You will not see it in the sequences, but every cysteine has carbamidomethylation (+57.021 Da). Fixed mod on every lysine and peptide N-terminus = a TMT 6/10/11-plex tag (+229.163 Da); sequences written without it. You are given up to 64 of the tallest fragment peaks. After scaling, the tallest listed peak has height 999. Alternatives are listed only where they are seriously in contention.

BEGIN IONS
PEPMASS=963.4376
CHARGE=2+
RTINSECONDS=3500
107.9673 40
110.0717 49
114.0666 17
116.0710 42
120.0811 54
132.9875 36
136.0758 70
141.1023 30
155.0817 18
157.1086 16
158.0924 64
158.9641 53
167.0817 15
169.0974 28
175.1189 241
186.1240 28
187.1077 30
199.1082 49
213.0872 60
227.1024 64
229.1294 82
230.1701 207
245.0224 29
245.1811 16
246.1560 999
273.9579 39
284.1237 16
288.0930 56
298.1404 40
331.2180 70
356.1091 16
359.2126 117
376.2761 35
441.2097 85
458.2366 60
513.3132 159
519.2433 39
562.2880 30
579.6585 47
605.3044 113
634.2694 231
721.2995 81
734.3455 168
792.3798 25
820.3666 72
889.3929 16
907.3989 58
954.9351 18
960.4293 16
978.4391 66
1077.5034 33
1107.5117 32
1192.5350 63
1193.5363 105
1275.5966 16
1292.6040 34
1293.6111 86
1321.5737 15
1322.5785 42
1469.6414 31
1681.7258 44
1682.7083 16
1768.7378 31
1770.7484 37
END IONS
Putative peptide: ECDSVSAVDEFPDAR
Estimated probability: 99%
Modifications: only the fixed ones
Intensity explained: 69%
Backbone bonds with an ion: 13 of 14
From protein: OTU domain-containing protein 4 (Otud4, B2RRE7)
Observed mass: 1924.861 Da
Interpreted peaks: 120.08 = imm F, 157.11 = y1-H2O, 158.09 = y1-NH3, 169.10 = SV-H2O internal, 175.12 = y1, 187.11 = SV internal, 213.09 = PD internal, 229.13 = y2-NH3, 230.17 = cleaved tag, 246.16 = y2, 284.12 = PDA internal, 331.22 = a1, 359.21 = b1, 441.21 = y4-NH3, 458.24 = y4, 519.24 = b2, 605.30 = y5, 634.27 = b3, 721.30 = b4, 734.35 = y6, 792.38 = a5, 820.37 = b5, 889.39 = b6-H2O, 907.40 = b6, 954.94 = prec-NH3++, 960.43 = b7-H2O, 978.44 = b7, 1077.50 = b8, 1192.54 = b9, 1292.60 = y12, 1321.57 = b10

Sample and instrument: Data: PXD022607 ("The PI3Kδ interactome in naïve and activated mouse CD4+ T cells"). The sample comes from Mus musculus. Recorded for this sample: material: CD4+ T cell blasts; extract: streptavidin affinity purification; mixed: p110δ-AviTag vs control pull-down, unstimulated vs TCR-stimulated. Digestion was done with trypsin. Instrument: Q Exactive Plus, HCD.